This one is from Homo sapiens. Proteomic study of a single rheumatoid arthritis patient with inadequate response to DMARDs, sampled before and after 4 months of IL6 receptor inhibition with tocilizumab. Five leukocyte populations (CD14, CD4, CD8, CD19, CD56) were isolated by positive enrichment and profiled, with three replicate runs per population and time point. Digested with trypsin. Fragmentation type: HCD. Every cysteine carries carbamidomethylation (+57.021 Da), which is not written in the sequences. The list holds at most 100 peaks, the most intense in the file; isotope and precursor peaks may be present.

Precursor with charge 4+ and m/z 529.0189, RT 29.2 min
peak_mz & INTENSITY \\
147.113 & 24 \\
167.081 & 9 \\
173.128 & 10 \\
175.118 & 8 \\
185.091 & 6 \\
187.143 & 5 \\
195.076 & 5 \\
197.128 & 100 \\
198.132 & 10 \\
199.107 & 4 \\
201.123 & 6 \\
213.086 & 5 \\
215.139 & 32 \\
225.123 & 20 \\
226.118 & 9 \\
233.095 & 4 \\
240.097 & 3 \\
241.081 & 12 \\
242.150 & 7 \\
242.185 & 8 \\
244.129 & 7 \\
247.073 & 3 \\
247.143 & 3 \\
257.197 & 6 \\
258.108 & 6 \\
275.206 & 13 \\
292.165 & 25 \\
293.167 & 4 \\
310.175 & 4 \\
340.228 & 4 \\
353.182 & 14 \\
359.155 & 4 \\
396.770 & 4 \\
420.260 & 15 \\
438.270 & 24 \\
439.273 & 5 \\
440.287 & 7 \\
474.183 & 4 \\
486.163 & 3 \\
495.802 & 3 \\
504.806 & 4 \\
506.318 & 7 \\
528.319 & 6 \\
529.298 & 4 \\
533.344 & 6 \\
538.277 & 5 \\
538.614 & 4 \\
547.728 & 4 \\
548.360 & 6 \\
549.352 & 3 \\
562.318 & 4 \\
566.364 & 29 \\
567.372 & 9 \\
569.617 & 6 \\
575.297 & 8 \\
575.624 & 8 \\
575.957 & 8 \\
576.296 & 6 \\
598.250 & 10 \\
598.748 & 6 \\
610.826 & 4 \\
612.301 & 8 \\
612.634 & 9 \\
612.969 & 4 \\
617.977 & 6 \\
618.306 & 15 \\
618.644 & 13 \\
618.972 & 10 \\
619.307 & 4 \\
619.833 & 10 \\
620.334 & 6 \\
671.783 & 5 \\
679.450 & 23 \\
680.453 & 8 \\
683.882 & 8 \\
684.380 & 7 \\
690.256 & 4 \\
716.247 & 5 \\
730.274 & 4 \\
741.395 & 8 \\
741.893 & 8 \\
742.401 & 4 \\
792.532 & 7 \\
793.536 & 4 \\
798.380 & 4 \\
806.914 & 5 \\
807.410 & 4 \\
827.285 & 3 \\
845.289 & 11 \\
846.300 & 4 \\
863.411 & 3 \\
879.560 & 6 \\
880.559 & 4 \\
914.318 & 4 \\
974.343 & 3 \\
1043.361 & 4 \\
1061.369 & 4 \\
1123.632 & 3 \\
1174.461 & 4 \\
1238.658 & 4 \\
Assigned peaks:
147.11 y1 +K
275.21 y2 +K
438.27 y3 +Y
566.36 y4 +K
679.45 y5 +I
340.23 y5++
792.53 y6 +L
396.77 y6++
879.56 y7 +S
440.29 y7++
504.81 y8++ +E
1123.63 y9 +D
562.32 y9++
1238.66 y10 +D
619.83 y10++
683.88 y11++ +K
741.40 y12++ +D
806.91 y13++ +M
538.28 y13+++
257.20 y2-H2O
420.26 y3-H2O
495.80 y8-H2O++
610.83 y10-H2O++
225.12 b2-H2O
353.18 b3-H2O
215.14 a2
359.16 internal DKD
474.18 internal DKDD
533.34 internal IKYK
439.27 y3 iso1
538.61 y13+++ iso1
567.37 y4 iso1
620.33 y10++ iso1
680.45 y5 iso1
684.38 y11++ iso1
741.89 y12++ iso1
742.40 y12++ iso2
793.54 y6 iso1
807.41 y13++ iso1
880.56 y7 iso1
Top hit: ELQEMDKDDESLIKYKK selected as M+1 [90%]
Elemental formula: C91H150N22O33S | Explained intensity: 43% | Backbone bonds with an ion: 13 of 16 | Taxon: Homo sapiens | Measured neutral mass: 2112.046 Da (M+1 peak) | Order not shown by the fragments: E1-E4